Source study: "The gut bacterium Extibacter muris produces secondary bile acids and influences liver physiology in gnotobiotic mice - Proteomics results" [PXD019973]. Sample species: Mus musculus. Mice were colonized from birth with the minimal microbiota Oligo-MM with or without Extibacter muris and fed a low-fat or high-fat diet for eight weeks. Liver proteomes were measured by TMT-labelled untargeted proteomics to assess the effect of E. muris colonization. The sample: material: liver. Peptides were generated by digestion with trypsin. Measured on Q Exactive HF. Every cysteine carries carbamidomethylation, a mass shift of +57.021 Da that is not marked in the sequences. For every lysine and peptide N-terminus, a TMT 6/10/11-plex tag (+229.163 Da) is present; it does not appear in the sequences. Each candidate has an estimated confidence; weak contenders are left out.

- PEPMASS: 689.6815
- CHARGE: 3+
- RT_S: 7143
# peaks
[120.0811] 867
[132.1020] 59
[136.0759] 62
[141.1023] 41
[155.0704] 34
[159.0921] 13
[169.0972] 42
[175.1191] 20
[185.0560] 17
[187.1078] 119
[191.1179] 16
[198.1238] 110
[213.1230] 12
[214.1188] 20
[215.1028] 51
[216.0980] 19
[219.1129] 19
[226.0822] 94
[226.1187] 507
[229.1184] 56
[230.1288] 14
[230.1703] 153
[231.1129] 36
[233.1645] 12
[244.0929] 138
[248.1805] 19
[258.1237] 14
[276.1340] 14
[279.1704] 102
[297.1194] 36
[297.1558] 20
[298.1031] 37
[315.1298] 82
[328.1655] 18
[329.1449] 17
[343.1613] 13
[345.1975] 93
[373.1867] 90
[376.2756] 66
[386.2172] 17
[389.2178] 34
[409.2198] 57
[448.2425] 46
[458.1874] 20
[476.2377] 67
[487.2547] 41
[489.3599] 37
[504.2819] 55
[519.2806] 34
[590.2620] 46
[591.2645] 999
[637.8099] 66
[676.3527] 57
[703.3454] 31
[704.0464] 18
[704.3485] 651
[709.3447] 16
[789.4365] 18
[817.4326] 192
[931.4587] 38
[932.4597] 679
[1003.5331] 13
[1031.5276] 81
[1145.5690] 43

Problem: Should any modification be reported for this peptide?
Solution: No reportable modification.

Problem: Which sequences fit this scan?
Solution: DMDLIDVNEAFAPQFL - 99%

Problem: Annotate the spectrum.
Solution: 120.08 is Imm-F, 132.10 is y1, 141.10 is internal AP-28, 169.10 is internal AP, 187.11 is internal DV-28, 191.12 is internal AF-28, 198.12 is internal PQ-28, 214.12 is internal VN, 215.10 is internal DV, 216.10 is internal NE-28, 219.11 is internal AF, 226.08 is internal NE-18, 226.12 is internal PQ, 229.12 is internal DL, 230.17 is whole tag, 244.09 is internal NE, 276.13 is internal QF, 279.17 is y2, 297.12 is internal NEA-18, 297.16 is internal APQ, 315.13 is internal NEA, 329.14 is internal DVN, 343.16 is internal VNE, 345.20 is b1, 373.19 is internal PQF, 389.22 is y3-18, 448.24 is a2, 458.19 is internal DVNE, 476.24 is b2, 487.25 is y4-17, 504.28 is y4, 591.26 is b3, 676.35 is a4, 704.35 is b4, 789.44 is a5, 817.43 is b5, 932.46 is b6, 1003.53 is a7, 1031.53 is b7, 1145.57 is b8

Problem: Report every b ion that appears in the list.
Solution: b1, b2, b3, b4, b5, b6, b7 and b8.